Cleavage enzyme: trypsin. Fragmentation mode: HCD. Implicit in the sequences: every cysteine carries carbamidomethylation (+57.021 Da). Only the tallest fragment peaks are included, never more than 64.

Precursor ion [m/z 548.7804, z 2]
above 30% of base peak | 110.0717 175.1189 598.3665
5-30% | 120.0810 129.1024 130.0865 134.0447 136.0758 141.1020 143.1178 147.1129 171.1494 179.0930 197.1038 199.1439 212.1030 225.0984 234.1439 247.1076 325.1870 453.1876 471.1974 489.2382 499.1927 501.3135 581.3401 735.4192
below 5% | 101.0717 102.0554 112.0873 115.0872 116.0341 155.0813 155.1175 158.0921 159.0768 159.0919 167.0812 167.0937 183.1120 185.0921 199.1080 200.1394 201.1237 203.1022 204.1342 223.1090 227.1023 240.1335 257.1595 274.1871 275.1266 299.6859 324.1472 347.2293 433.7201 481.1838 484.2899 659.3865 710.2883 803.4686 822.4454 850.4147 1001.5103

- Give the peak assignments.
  [(101.0717, "immonium Q"), (110.0717, "immonium H"), (112.0873, "immonium R-NH3"), (136.0758, "immonium Y"), (158.0921, "y1-NH3"), (175.1189, "y1"), (197.1038, "int SH-CO"), (212.1030, "int PN"), (225.0984, "int SH"), (247.1076, "a2"), (257.1595, "y2-NH3"), (274.1871, "y2"), (299.6859, "y5²⁺"), (325.1870, "int PNI"), (471.1974, "a4"), (481.1838, "b4-H2O"), (484.2899, "y4-NH3"), (499.1927, "b4"), (501.3135, "y4"), (581.3401, "y5-NH3"), (598.3665, "y5"), (710.2883, "b6"), (735.4192, "y6")]

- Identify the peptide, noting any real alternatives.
  #1 [-17.0265]-QYSHPNIVR - 99%

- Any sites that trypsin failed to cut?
  Count: 0.